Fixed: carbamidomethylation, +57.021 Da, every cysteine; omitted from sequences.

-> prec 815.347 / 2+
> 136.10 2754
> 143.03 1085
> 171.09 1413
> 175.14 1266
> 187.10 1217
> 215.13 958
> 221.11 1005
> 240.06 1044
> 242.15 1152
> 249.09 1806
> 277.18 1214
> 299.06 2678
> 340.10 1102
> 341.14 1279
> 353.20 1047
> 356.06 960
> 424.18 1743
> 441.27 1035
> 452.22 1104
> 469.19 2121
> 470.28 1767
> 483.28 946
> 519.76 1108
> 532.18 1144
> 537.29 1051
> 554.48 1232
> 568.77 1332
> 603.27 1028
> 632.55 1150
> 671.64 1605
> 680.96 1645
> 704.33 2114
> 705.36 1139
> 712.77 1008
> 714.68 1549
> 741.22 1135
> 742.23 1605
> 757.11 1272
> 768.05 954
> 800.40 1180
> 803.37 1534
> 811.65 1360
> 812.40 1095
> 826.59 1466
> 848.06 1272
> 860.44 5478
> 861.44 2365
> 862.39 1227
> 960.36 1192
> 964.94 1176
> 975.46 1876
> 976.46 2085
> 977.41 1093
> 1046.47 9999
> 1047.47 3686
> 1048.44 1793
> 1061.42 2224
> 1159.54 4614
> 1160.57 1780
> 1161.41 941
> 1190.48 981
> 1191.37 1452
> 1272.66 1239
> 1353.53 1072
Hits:
1. LYYETFAECYDR, high
Calculated mass: 1628.6817 Da | Intensity explained: 24% | Bond coverage: 6 of 11 | Order not fixed by the main ion series: L1-Y2, F6-A7, E8-D11
Peak labels:
- 136.10: imm. Y
- 175.14: y1
- 249.09: a2
- 277.18: b2
- 742.23: y5
- 860.44: a7
- 960.36: y7
- 1061.42: y8
- 1159.54: b9-H2O
- 1160.57: b9-H2O iso1
- 1190.48: y9
- 1353.53: y10

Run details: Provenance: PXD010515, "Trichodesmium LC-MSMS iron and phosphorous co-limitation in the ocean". Sample organism: Trichodesmium erythraeum IMS101. Recorded for this sample: strain: IMS101. Protein digestion was performed with trypsin. Measurements were performed with Orbitrap Fusion as the instrument. MS2 resolution: low (0.5 m/z tolerance).